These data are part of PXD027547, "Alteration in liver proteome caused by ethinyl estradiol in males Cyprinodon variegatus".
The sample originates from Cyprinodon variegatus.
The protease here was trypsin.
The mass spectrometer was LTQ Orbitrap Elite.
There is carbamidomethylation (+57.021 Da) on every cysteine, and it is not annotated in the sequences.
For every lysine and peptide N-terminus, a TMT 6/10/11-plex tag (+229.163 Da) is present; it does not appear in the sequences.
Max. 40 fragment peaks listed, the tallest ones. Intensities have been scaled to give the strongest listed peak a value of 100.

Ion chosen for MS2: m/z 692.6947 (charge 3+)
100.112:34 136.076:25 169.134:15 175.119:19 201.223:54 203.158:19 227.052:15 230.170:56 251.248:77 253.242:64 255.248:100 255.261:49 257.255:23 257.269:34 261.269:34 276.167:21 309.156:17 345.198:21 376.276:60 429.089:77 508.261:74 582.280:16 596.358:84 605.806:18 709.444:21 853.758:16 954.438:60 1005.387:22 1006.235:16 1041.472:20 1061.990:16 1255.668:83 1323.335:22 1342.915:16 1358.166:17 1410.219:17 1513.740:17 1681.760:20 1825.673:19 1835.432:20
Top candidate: DYPYADSPQTIGYK
Est. probability: 0.99
Mass error: +0.3 ppm
Explained intensity: 30%
Backbone bonds with an ion: 7 of 13
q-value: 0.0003
Source protein: Protein-L-isoaspartate O-methyltransferase (A0A3Q2E0W0)
Location: 64-77
Protein's organism: Cyprinodon variegatus
Ion assignments:
ion	m/z
immonium Y	136.076
cleaved tag	230.170
b1	345.198
y1	376.276
b2	508.261
y3	596.358
y4	709.444
b6	954.438
b7	1041.472